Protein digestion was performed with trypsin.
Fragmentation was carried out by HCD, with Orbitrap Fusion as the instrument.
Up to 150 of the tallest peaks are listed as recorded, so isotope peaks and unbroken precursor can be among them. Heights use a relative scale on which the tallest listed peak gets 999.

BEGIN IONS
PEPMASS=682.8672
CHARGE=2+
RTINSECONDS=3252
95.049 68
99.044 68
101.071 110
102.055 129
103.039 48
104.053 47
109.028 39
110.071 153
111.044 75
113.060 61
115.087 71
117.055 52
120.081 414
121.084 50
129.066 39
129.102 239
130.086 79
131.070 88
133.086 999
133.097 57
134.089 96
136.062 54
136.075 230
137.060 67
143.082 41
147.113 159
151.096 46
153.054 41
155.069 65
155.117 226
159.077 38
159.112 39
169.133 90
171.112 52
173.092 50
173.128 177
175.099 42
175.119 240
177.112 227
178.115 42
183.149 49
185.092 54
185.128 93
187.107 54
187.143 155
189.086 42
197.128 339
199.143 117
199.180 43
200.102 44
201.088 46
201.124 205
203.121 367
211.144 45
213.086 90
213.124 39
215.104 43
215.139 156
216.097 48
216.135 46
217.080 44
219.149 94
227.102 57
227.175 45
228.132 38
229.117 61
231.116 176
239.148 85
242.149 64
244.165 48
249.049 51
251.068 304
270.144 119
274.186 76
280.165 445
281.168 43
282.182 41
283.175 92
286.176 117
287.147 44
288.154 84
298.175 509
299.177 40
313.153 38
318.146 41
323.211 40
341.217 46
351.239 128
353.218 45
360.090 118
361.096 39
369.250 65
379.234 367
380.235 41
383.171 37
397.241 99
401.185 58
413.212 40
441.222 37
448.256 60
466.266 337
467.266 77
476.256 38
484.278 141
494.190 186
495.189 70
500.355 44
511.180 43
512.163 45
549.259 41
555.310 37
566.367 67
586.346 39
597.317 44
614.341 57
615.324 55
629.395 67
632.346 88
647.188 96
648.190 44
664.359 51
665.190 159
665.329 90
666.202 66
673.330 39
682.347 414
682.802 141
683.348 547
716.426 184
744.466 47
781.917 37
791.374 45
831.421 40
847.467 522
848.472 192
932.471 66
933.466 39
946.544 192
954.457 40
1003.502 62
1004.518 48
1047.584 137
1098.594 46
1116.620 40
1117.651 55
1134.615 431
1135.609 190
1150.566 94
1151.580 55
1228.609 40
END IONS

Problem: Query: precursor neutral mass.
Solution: The neutral mass is 1363.720 Da, from (m/z − 1.00728) × 2.

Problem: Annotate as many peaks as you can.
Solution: 175.12 (y_1+); 274.19 (y_2+); 500.36 (y_4+); 629.40 (y_5+); 716.43 (y_6+); 847.47 (y_7+); 946.54 (y_8+); 1047.58 (y_9+); 1134.62 (y_10+); 231.12 (b_2+); 318.15 (b_3+); 401.19 (b_4-H2O+); 203.12 (a_2+); 102.06 (E immonium); 104.05 (M immonium); 848.47 (y_7+ isotope); 1135.61 (y_10+ isotope)

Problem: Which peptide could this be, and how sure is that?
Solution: VMSTVMSELIVR
Estimated probability: 0.99
Competing matches: nothing close